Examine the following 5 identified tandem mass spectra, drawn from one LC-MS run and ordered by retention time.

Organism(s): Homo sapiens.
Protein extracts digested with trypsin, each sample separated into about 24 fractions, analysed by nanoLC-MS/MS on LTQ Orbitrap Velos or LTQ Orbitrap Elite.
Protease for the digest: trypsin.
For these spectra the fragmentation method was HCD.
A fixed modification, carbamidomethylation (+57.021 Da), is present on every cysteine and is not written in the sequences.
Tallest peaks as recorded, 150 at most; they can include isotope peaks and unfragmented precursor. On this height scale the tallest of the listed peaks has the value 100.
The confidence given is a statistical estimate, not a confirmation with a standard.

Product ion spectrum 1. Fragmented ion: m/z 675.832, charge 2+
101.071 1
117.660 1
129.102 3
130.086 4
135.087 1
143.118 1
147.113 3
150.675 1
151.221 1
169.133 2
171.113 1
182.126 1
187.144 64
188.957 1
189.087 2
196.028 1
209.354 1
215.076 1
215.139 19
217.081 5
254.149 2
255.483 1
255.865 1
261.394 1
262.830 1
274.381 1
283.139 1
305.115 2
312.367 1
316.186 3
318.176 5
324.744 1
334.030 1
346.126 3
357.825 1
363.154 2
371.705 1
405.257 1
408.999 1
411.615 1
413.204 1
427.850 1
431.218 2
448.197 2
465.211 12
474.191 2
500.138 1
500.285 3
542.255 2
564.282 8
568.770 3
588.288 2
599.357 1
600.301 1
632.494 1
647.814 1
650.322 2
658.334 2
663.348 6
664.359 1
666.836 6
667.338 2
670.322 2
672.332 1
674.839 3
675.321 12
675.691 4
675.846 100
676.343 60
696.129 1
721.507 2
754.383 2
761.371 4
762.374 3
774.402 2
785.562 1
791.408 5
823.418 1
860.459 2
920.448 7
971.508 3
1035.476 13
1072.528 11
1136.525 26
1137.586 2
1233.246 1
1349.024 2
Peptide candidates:
  TLTDEQVVM[Oxidation]GNK [99%]
Elemental formula: C55H95N15O22S
Monoisotopic mass: 1349.6497 Da
Cleavages seen: 9 of 11
Protein: Vacuolar protein sorting-associated protein 8 homolog (VPS8, Q8N3P4)
Observed mass: 1349.649 Da
Order not shown by the fragments: T1-L2, G10-N11
Fragment assignments: 101.071 (immonium Q) | 129.102 (y1-18) | 130.086 (y1-17) | 147.113 (y1) | 187.144 (a2) | 189.087 (internal-TD-28) | 215.139 (b2) | 217.081 (internal-TD) | 316.186 (b3) | 318.176 (y3) | 346.126 (internal-TDE) | 413.204 (b4-18) | 465.211 (y4) | 500.285 (y5-64) | 564.282 (y5) | 568.770 (y10^2) | 663.348 (y6) | 791.408 (y7) | 920.448 (y8) | 1035.476 (y9) | 1072.528 (y10-64) | 1136.525 (y10)

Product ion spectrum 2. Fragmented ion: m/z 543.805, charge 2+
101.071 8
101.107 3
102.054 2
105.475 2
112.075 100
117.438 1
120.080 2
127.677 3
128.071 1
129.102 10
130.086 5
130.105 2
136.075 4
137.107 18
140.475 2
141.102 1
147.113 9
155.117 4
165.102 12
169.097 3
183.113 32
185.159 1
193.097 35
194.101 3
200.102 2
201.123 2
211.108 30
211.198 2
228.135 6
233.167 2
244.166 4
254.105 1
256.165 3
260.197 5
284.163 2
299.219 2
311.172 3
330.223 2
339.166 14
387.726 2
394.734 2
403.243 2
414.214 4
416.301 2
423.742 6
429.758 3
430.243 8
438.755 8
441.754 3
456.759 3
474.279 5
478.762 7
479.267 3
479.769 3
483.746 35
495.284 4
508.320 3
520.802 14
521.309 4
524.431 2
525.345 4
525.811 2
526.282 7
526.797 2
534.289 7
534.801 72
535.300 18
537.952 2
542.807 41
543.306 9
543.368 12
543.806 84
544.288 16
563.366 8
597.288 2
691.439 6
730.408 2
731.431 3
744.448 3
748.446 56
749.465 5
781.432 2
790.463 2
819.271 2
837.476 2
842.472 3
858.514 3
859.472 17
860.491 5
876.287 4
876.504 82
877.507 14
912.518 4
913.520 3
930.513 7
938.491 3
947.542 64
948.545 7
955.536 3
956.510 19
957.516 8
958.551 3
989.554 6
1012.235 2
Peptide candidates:
  [Acetyl]-PAQGQFRIK [99%]
Elemental formula: C49H79N15O13
Monoisotopic mass: 1085.5982 Da
Cleavages seen: 7 of 8
Protein: Collagen alpha-1(XIV) chain (COL14A1, Q05707)
Observed mass: 1085.595 Da
Order not shown by the fragments: G4-Q5
Fragment assignments: 101.071 (immonium Q) | 101.107 (immonium K) | 112.075 (a1) | 120.080 (immonium F) | 129.102 (y1-18) | 130.086 (y1-17) | 130.105 (y1-18 iso1) | 147.113 (y1) | 183.113 (a2) | 193.097 (b2-18) | 194.101 (b2-18 iso1) | 200.102 (internal-AQ) | 211.108 (b2) | 260.197 (y2) | 311.172 (a3) | 339.166 (b3) | 414.214 (b7^2) | 416.301 (y3) | 430.243 (y7-17^2) | 438.755 (y7^2) | 474.279 (y8^2) | 534.801 (precursor-18^2) | 535.300 (precursor-18^2 iso1) | 543.806 (precursor^2) | 563.366 (y4) | 748.446 (y6) | 859.472 (y7-17) | 876.504 (y7) | 877.507 (y7 iso1) | 930.513 (y8-17) | 947.542 (y8) | 948.545 (y8 iso1)

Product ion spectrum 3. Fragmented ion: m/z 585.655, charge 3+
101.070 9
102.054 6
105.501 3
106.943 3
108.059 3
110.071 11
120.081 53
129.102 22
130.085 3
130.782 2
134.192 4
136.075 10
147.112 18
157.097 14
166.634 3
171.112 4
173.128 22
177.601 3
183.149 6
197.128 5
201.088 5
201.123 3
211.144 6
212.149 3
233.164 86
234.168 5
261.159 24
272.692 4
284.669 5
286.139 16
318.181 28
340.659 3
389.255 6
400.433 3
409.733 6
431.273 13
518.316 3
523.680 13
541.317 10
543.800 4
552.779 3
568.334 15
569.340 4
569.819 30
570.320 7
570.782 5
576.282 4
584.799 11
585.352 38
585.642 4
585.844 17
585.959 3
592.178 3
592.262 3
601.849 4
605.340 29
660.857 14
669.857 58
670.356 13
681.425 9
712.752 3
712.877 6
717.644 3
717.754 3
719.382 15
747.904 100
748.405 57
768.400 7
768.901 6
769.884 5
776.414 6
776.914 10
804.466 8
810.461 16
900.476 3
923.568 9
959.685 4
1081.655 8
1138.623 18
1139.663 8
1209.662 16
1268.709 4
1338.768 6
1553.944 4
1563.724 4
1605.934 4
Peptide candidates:
  FIGVEAGGTLELHGARK [99%]
Elemental formula: C78H127N23O23
Monoisotopic mass: 1753.9475 Da
Cleavages seen: 11 of 16
Protein: Cell surface hyaluronidase CEMIP2 (CEMIP2, Q9UHN6)
Observed mass: 1753.943 Da
Order not shown by the fragments: F1-I2, G8-L10, G14-R16
Fragment assignments: 102.054 (immonium E) | 110.071 (immonium H) | 120.081 (immonium F) | 129.102 (y1-18) | 130.085 (y1-17) | 147.112 (y1) | 157.097 (internal-GV) | 171.112 (internal-IG) | 201.088 (internal-EA) | 233.164 (a2) | 234.168 (a2 iso1) | 261.159 (b2) | 284.669 (y5^2) | 286.139 (internal-GVE) | 318.181 (b3) | 431.273 (y4) | 541.317 (y10^2) | 568.334 (y5) | 569.340 (y5 iso1) | 569.819 (y11^2) | 570.320 (y11^2 iso1) | 605.340 (y12^2) | 660.857 (y13-18^2) | 669.857 (y13^2) | 670.356 (y13^2 iso1) | 681.425 (y6) | 719.382 (y14^2) | 747.904 (y15^2) | 748.405 (y15^2 iso1) | 810.461 (y7) | 1138.623 (y11) | 1209.662 (y12)

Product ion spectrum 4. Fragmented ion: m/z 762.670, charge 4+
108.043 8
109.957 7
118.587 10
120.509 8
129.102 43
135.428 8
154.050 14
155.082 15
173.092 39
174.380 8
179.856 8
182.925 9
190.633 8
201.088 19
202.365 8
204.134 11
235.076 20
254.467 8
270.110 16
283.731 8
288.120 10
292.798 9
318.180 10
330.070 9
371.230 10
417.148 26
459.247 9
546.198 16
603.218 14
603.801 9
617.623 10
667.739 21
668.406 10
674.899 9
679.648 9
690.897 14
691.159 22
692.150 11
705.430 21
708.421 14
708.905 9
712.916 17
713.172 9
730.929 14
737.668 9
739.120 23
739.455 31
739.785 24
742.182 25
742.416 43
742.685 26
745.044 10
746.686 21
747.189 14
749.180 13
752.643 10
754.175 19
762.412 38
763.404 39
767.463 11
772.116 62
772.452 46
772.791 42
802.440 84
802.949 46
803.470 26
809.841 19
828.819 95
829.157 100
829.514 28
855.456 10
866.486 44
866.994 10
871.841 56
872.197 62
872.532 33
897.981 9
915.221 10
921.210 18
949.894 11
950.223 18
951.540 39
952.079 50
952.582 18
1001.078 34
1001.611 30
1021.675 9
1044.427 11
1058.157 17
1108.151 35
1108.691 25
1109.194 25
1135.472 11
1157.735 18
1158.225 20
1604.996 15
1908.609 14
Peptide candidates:
  EASM[Oxidation]EGIVTIVGLKPETTYAVRLAALNGK [90%]
Elemental formula: C134H227N35O43S
Monoisotopic mass: 3046.6373 Da
Cleavages seen: 13 of 28
Protein: Neural cell adhesion molecule 1 (NCAM1, P13591)
Observed mass: 3046.651 Da
Order not shown by the fragments: E1-A2, G6-I7, G12-L13, P15-L26, G28-K29
Fragment assignments: 129.102 (y1-18) | 173.092 (a2) | 201.088 (b2) | 204.134 (y2) | 270.110 (b3-18) | 288.120 (b3) | 318.180 (y3) | 371.230 (internal-GIVT) | 417.148 (b4-18) | 546.198 (b5-18) | 603.218 (b6-18) | 705.430 (y20^3) | 772.116 (y22^3) | 772.452 (y22^3 iso1) | 772.791 (y22^3 iso2) | 802.440 (y15^2) | 828.819 (y24^3) | 829.157 (y24^3 iso1) | 866.486 (y16^2) | 866.994 (y16^2 iso1) | 871.841 (y25^3) | 951.540 (y18^2) | 1001.078 (y19^2) | 1108.151 (y21^2)

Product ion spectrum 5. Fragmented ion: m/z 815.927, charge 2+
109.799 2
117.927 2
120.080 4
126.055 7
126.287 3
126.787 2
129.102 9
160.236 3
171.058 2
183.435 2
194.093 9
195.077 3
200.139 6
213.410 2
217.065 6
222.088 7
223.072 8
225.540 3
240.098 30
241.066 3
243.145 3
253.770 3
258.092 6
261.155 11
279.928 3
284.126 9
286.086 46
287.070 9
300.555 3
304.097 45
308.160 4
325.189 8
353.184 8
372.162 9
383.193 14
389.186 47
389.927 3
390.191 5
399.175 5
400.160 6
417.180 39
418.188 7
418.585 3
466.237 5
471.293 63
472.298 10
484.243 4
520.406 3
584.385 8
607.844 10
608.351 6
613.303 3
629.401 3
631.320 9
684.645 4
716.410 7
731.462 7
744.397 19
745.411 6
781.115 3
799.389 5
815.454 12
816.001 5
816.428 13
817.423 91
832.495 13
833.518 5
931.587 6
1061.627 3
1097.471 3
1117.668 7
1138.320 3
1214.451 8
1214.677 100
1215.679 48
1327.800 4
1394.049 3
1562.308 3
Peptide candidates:
  [Acetyl]-M[Oxidation]NLPGEVTFLPLNK [90%]
Elemental formula: C74H119N17O22S
Monoisotopic mass: 1629.8436 Da
Cleavages seen: 5 of 13
Protein: Structural maintenance of chromosomes protein 3 (SMC3, Q9UQE7)
Observed mass: 1629.839 Da
Order not shown by the fragments: M1-N2, P4-V7, T8-L10, P11-L12, N13-K14
Fragment assignments: 120.080 (immonium F) | 129.102 (y1-18) | 240.098 (b2-64) | 243.145 (y2-18) | 261.155 (y2) | 284.126 (internal-PGE) | 286.086 (b2-18) | 287.070 (b2-17) | 304.097 (b2) | 325.189 (internal-NLP) | 353.184 (b3-64) | 383.193 (internal-PGEV) | 389.186 (a3) | 390.191 (a3 iso1) | 399.175 (b3-18) | 417.180 (b3) | 418.188 (b3 iso1) | 471.293 (y4) | 472.298 (y4 iso1) | 484.243 (internal-PGEVT) | 607.844 (y11^2) | 608.351 (y11^2 iso1) | 832.495 (y7) | 1214.677 (y11) | 1215.679 (y11 iso1)